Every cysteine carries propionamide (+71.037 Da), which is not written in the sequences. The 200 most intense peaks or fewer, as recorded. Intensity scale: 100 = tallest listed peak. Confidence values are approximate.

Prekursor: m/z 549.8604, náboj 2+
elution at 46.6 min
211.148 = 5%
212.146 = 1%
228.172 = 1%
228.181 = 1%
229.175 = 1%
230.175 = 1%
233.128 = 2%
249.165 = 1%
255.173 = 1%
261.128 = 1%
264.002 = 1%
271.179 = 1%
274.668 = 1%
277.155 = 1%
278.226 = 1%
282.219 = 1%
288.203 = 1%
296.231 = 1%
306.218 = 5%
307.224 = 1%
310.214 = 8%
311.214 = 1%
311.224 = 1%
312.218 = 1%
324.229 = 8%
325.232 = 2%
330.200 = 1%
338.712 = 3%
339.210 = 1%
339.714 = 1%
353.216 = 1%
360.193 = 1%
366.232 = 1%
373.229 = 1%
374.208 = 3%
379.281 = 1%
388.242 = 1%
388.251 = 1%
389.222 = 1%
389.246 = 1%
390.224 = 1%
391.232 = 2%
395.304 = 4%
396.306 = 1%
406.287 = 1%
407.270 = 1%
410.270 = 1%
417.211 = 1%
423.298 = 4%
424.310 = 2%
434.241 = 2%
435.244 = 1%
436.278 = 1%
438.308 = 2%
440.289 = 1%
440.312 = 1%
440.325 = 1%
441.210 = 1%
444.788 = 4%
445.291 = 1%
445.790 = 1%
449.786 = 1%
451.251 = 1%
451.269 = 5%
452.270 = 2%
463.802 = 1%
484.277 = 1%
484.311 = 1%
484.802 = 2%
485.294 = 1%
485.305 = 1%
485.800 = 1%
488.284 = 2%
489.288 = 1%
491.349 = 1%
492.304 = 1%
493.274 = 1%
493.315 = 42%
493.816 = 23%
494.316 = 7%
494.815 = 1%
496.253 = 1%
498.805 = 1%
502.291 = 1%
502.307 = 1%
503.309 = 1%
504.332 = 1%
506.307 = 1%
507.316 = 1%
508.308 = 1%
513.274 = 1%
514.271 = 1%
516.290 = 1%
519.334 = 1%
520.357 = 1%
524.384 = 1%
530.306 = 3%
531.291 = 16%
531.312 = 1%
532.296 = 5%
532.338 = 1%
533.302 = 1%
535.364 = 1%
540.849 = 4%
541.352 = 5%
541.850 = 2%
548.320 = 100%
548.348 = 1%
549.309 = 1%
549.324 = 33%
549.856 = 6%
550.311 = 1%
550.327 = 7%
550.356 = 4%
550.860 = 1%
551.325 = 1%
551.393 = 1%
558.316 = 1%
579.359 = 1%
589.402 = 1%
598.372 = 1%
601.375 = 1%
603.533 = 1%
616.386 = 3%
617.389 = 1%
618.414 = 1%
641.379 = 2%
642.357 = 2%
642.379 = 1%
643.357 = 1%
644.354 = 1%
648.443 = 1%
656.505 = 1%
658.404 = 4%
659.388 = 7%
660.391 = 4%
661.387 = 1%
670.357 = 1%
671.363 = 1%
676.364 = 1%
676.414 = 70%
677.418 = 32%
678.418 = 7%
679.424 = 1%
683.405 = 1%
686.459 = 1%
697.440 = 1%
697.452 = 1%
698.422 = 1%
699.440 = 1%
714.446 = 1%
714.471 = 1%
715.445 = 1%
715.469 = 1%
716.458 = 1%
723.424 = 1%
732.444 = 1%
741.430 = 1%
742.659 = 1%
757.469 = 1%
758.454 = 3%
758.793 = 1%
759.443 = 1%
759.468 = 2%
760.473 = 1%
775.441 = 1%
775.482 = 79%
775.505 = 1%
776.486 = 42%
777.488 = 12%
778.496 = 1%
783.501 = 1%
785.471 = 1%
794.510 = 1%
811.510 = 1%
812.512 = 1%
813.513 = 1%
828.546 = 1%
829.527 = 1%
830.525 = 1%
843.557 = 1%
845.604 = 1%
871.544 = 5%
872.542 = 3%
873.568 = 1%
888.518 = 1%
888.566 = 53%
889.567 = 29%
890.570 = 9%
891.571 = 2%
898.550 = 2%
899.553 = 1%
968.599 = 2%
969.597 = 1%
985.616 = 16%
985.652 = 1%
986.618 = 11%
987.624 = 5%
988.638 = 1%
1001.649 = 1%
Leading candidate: LPLVKPYLR
Match confidence: 0.99
PTMs: none; Precursor error: +9.2 ppm; Backbone bonds with an ion: 7 of 8; Termini: one end was not made by the enzyme
Marked peaks: 211.148 b2; 228.172 internal VK; 271.179 y2-NH3; 274.668 y4++; 277.155 internal YL; 288.203 y2; 296.231 a3; 306.218 b3-H2O; 307.224 b3-H2O 13C; 310.214 internal PLV; 311.214 internal PLV 13C; 324.229 b3; 325.232 b3 13C; 330.200 y5-NH3++; 338.712 y5++; 374.208 internal PYL; 388.242 y6++; 389.222 internal KPY; 390.224 internal KPY 13C; 395.304 a4; 396.306 a4 13C; 423.298 b4; 434.241 y3-NH3; 435.244 y3-NH3 13C; 436.278 y7-NH3++; 438.308 internal PLVK; 444.788 y7++; 445.291 y7++ 13C; 445.790 y7++ 13C2; 451.269 y3; 452.270 y3 13C; 484.802 y8-NH3++; 485.305 y8-NH3++ 13C; 493.315 y8++; 493.816 y8++ 13C; 494.316 y8++ 13C2; 494.815 y8++ 13C3; 502.307 internal KPYL; 530.306 y4-H2O; 531.291 y4-NH3; 531.312 y4-H2O 13C; 532.296 y4-NH3 13C; 533.302 y4-NH3 13C2; 535.364 internal PLVKP; 540.849 p-H2O++; 541.352 p-NH3++; 541.850 p-NH3++ 13C; 549.856 p++; 550.356 p++ 13C; 550.860 p++ 13C2; 648.443 b6; 659.388 y5-NH3; 660.391 y5-NH3 13C; 676.414 y5; 677.418 y5 13C; 678.418 y5 13C2; 679.424 y5 13C3; 698.422 internal PLVKPY; 758.454 y6-NH3; 775.482 y6; 776.486 y6 13C; 777.488 y6 13C2; 778.496 y6 13C3; 811.510 b7; 812.512 b7 13C; 813.513 b7 13C2; 871.544 y7-NH3; 872.542 y7-NH3 13C; 888.566 y7; 889.567 y7 13C; 890.570 y7 13C2; 891.571 y7 13C3; 968.599 y8-NH3; 969.597 y8-NH3 13C; 985.616 y8; 986.618 y8 13C; 987.624 y8 13C2

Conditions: organism=Homo sapiens. Recorded for this sample: material: cerebral cortex; clinical group: Alzheimer disease; extract: sarkosyl-insoluble fraction. Enzymatic digestion was performed using trypsin. Instrument: timsTOF Pro.